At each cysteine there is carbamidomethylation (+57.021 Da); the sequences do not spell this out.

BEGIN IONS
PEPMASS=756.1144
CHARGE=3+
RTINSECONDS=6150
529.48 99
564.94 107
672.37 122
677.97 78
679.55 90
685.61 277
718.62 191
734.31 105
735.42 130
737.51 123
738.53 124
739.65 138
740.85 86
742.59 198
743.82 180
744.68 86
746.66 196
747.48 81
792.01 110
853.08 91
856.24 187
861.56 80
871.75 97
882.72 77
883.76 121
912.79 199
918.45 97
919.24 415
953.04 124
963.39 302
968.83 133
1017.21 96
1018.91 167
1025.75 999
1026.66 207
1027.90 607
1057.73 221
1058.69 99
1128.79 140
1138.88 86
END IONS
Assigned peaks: 685.61: y6, 742.59: y7, 871.75: y8, 1057.73: y10, 529.48: y10++, 1128.79: y11, 564.94: y11++, 677.97: y13++, 856.24: y16++, 963.39: y18++, 1027.90: y19++, 1025.75: b9, 1138.88: b10, 882.72: b17-H2O++, 912.79: y17++ or b8, 1026.66: b9 iso1, 1058.69: y10 iso1
Putative peptide: LVETLKLDLIAGEEGLSKPIK
Probability: 0.99
PTMs: none | Precursor mass error: +0.8 ppm | Explained intensity: 56% | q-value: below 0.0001 | Protein: HPr kinase/phosphorylase (hprK, A6QF68) | Position in protein: 7-27 | Neutral mass: 2265.321 Da | Residues whose order the peaks leave open: L1-V2, T4-L5, K6-D8, G12-E13, L16-K21

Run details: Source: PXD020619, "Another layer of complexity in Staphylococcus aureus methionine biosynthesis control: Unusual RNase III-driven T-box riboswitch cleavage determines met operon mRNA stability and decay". organism=Staphylococcus aureus subsp. aureus str. Newman. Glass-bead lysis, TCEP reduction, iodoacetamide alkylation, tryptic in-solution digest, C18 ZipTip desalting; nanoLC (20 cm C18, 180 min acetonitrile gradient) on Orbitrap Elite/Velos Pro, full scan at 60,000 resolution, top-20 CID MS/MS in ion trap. Experimental condition: strain: Newman; material: cells; medium: chemically defined medium without methionine; treatment: methionine addition after methionine deprivation; dose: 10 mM methionine; time: 60 min after methionine addition; method: Orbitrap Elite, label-free. The sample was digested using trypsin. These are CID spectra. Fragments were measured at unit resolution, so match them within 0.5 m/z.